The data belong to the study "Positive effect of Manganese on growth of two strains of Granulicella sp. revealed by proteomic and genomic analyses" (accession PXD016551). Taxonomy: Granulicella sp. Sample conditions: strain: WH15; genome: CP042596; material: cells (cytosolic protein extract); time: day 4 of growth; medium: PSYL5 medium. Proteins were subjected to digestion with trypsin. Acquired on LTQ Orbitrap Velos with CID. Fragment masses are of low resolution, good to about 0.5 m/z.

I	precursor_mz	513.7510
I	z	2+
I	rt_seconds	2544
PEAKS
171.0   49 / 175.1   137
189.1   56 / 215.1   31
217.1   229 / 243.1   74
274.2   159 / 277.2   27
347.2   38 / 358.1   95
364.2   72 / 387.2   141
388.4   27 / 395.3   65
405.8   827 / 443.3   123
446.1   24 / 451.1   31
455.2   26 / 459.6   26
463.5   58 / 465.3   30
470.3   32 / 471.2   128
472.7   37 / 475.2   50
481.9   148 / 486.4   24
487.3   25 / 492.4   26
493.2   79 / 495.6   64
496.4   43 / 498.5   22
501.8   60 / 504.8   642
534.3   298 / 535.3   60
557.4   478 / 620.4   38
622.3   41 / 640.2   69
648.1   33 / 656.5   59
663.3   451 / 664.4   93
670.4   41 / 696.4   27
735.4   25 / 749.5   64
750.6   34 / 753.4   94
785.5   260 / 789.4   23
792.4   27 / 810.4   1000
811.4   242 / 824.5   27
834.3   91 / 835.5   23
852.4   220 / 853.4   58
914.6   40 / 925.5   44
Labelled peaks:
175.1: y1
274.2: y2
387.2: y3
534.3: y4
663.3: y5
810.4: y6
405.8: y6 2+
925.5: y7
217.1: b2
364.2: b3
493.2: b4
640.2: b5
753.4: b6
852.4: b7
792.4: y6-H2O
475.2: b4-H2O
622.3: b5-H2O
735.4: b6-H2O
834.3: b7-H2O
189.1: a2
504.8: precursor-H2O 2+
388.4: y3 M+1
535.3: y4 M+1
664.4: y5 M+1
811.4: y6 M+1
853.4: b7 M+1
Match: TDFEM[+15.9949]IVR (near certain, 99%)
Modified residues: oxidation on M5 | Formula: C44H71N11O15S | Theoretical neutral mass: 1025.4852 Da | Share of listed intensity explained: 68% | Cleavages seen: 7 of 7 | Precursor neutral mass: 1025.487 Da